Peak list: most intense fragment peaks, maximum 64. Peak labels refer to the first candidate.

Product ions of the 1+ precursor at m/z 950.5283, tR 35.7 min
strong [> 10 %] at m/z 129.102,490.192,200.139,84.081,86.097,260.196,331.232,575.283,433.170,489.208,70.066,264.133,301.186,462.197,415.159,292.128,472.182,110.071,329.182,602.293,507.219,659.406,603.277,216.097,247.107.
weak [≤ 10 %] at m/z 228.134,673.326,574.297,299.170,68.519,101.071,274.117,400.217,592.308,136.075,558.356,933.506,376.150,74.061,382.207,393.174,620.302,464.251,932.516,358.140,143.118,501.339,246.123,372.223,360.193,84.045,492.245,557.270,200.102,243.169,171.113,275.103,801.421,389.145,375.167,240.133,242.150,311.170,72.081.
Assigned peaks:
- 260.196: y2 +KL
- 331.232: y3 +A
- 501.339: y5 +GI
- 558.356: y6 +G
- 659.406: y7 +T
- 292.128: b2 +QY
- 393.174: b3 +T
- 507.219: b5 +GG
- 620.302: b6 +I
- 433.170: b4-17
- 489.208: b5-18
- 490.192: b5-17
- 602.293: b6-18
- 603.277: b6-17
- 673.326: b7-18
- 801.421: b8-18
- 101.071: a1
- 264.133: a2
- 592.308: a6
- 932.516: precursor-18
- 933.506: precursor-17
- 216.097: internal-TGG
- 228.134: internal-GGI
- 242.150: internal-GIA
- 299.170: internal-GGIA
- 329.182: internal-TGGI
- 74.061: imm(T)
- 84.045: imm(Q-17)
- 84.081: imm(K-17)
- 86.097: imm(L/I)
- 136.075: imm(Y)
Leading candidate: QYTGGIAKL
Probability correct: 0.99
Mods: none | Chemical formula: C43H71N11O13 | Error: -2.4 ppm | Backbone bonds with an ion: 6 of 8 | Protein match: Mitochondrial-processing peptidase subunit alpha (PMPCA, Q10713) | Location: 292-300 | Neutral mass: 949.521 Da | Residues the ladder does not order: Q1-Y2, K8-L9

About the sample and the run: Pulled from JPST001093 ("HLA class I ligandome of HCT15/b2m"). The sample was obtained from Homo sapiens. There was no protease digestion in this experiment. The experiment used Q Exactive as its mass spectrometer.